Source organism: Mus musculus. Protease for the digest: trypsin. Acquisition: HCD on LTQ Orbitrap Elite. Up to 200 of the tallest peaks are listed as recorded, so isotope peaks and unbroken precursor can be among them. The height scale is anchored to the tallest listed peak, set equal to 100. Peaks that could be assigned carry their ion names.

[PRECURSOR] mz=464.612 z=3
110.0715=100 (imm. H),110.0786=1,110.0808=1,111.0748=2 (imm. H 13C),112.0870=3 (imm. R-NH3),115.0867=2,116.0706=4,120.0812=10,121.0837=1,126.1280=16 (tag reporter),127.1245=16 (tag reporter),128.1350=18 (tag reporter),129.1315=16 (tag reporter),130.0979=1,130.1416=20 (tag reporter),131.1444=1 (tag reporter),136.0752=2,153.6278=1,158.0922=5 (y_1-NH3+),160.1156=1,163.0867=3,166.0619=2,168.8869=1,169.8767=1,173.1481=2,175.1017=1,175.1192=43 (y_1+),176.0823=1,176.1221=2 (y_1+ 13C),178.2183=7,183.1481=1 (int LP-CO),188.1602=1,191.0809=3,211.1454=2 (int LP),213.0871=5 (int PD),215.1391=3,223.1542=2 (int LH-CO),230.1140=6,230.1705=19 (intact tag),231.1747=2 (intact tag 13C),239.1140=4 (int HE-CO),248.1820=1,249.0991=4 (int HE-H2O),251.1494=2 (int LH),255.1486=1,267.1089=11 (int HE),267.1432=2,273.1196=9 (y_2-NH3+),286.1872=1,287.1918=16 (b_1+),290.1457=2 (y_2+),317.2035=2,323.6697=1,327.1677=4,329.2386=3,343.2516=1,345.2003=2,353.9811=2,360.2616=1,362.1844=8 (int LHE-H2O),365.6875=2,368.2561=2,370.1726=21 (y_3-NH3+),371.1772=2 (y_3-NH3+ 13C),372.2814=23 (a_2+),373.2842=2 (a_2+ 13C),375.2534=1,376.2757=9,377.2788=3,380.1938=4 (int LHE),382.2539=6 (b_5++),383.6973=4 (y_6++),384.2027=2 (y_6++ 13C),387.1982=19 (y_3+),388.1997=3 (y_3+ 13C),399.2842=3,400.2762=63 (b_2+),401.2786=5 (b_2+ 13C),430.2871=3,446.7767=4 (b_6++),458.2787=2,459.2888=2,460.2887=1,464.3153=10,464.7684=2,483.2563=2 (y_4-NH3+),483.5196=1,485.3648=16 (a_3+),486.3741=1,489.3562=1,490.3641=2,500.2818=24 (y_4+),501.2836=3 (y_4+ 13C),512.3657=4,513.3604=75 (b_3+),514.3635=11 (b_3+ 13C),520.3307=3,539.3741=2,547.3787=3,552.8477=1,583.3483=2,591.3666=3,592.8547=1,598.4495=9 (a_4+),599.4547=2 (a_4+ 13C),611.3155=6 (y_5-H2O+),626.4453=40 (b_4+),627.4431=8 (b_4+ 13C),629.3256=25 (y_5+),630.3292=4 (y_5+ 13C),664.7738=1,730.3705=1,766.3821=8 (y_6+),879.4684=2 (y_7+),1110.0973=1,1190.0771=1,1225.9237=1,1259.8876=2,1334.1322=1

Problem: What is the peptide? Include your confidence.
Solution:
- (+229.16)-GLLLHELPDR, 99%